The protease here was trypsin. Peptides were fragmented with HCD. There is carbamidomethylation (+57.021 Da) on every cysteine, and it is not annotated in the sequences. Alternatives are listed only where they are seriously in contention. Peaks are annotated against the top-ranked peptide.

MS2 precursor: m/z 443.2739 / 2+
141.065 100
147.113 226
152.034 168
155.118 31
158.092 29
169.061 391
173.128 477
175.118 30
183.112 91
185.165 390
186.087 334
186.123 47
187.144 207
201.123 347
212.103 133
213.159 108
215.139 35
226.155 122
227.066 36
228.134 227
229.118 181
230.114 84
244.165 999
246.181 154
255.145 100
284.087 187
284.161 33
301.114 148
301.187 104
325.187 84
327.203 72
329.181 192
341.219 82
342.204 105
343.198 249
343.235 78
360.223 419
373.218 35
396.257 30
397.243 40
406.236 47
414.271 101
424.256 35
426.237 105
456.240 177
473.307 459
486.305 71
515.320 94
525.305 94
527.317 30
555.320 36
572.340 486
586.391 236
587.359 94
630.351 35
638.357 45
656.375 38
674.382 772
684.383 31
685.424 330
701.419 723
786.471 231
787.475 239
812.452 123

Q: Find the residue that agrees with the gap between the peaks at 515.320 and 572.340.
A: The interval measures 57.020 and matches glycine (G), residue mass 57.021.

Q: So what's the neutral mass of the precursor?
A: That works out to 884.533 Da: (m/z − 1.00728) × 2.

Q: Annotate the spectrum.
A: {"147.113": "y1 +K", "244.165": "y2 +P", "343.235": "y3 +V", "414.271": "y4 +A", "515.320": "y5 +T", "572.340": "y6 +G", "685.424": "y7 +I", "786.471": "y8 +T", "201.123": "b2 +VT", "226.155": "y2-H2O", "396.257": "y4-H2O", "397.243": "y4-NH3", "183.112": "b2-H2O", "525.305": "b6-H2O", "173.128": "a2", "212.103": "int. GTA-H2O", "230.114": "int. GTA", "329.181": "int. GTAV", "343.198": "int. IGTA"}

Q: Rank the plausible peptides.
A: VTIGTAVPK
Confidence: 0.99
Could also be: nothing close
Looks chimeric with: GQDIINVK, 2+, precursor 443.75. Ions: b2 186.087, y2 246.181, b3 301.114, y3 360.223, y4 473.307, y5 586.391, y6 701.419